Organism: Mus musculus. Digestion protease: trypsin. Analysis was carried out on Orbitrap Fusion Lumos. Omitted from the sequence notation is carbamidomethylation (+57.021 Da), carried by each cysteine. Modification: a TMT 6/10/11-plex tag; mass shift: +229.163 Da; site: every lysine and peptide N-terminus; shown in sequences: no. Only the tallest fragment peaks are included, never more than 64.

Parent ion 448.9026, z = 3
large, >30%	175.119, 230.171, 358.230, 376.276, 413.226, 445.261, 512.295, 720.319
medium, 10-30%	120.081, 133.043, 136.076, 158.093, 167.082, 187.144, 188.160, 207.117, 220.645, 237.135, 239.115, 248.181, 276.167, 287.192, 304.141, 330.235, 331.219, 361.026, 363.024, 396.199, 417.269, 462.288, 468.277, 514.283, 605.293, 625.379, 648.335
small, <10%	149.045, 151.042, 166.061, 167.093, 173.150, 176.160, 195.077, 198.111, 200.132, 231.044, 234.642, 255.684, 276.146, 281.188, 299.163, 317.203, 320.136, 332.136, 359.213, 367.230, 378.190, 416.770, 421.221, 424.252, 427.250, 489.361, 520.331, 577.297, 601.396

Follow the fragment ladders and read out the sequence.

The precursor at m/z 448.9026 with charge 3+ has a neutral mass of 1343.686 Da.

From a start of water plus a proton (19.018), the y ions read from the C-terminal end:
y1 175.119: +156.101 = R
y2 276.167: +101.048 = T
y3 413.226: +137.059 = H
y4 512.295: +99.069 = V
y5 625.379: +113.084 = L/I
Gap from the last y ion to MH+: 719.31 = a gap (residues unknown)

b ladder as read from the N-terminus, with a proton (1.007) as the base:
b1 287.192: +286.185 = G with the terminal +229.16
b2 358.230: +71.038 = A
b3 445.261: +87.031 = S
b4 605.293: +160.032 = C(+57.02)
b5 720.319: +115.026 = D

The matching sequence is GASCDLVHTR, which has a calculated mass of 1343.682 Da. Caveat: nothing in these steps tells L from I.

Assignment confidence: very high
Peak annotations: 133.04 = immonium C(cam) | 158.09 = y1-NH3+ | 175.12 = y1+ | 198.11 = y3-H2O++ | 207.12 = y3++ | 230.17 = cleaved tag | 276.17 = y2+ | 287.19 = b1+ | 330.24 = a2+ | 358.23 = b2+ | 396.20 = y3-NH3+ | 413.23 = y3+ | 417.27 = a3+ | 427.25 = b3-H2O+ | 445.26 = b3+ | 512.30 = y4+ | 577.30 = a4+ | 605.29 = b4+ | 625.38 = y5+ | 720.32 = b5+